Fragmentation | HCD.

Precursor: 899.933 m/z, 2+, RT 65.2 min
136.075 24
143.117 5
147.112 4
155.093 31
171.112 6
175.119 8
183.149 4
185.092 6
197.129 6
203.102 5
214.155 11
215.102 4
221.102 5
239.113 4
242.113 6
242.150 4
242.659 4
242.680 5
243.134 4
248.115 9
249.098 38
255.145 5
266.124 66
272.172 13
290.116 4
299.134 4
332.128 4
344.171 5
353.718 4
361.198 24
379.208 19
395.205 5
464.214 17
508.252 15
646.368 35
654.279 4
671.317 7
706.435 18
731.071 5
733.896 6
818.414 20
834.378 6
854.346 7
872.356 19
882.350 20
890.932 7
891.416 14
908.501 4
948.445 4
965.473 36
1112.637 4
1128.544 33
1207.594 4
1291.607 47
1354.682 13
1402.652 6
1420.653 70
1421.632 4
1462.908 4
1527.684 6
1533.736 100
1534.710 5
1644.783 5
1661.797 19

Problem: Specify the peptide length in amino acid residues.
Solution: 14 residues long.

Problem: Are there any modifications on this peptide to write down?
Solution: No reportable modification.

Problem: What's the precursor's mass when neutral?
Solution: Evaluating 2 × (m/z − 1.00728) gives 1797.851 Da.

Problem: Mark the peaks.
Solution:
m/z 175.119: y1+
m/z 272.172: y2+
m/z 646.368: y5+
m/z 818.414: y7+
m/z 1128.544: y9+
m/z 1291.607: y10+
m/z 1420.653: y11+
m/z 1533.736: y12+
m/z 1661.797: y13+
m/z 266.124: b2+
m/z 379.208: b3+
m/z 508.252: b4+
m/z 671.317: b5+
m/z 834.378: b6+
m/z 1527.684: b12+
m/z 255.145: y2-NH3+
m/z 1402.652: y11-H2O+
m/z 1644.783: y13-NH3+
m/z 248.115: b2-H2O+
m/z 249.098: b2-NH3+
m/z 361.198: b3-H2O+
m/z 890.932: p-H2O++
m/z 891.416: p-NH3++
m/z 214.155: int. QI-CO
m/z 242.150: int. QI
m/z 243.134: int. IE
m/z 136.075: immonium Y

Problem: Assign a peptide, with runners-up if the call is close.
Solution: HQIEYYFGDFNLPR
Confidence in the match: almost certain, 99%

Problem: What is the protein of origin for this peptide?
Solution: Lupus La protein (SSB, P05455), residues 19 to 32.

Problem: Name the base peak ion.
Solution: m/z 1533.736 is labelled y12+, which refers to the last 12 residues (IEYYFGDFNLPR), charge 1+.

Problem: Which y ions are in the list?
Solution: y1, y2, y5, y7, y9, y10, y11, y12 and y13.

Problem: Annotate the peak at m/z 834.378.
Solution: The ion observed at m/z 834.378 is b6+. It represents the first 6 residues (HQIEYY), charge 1+.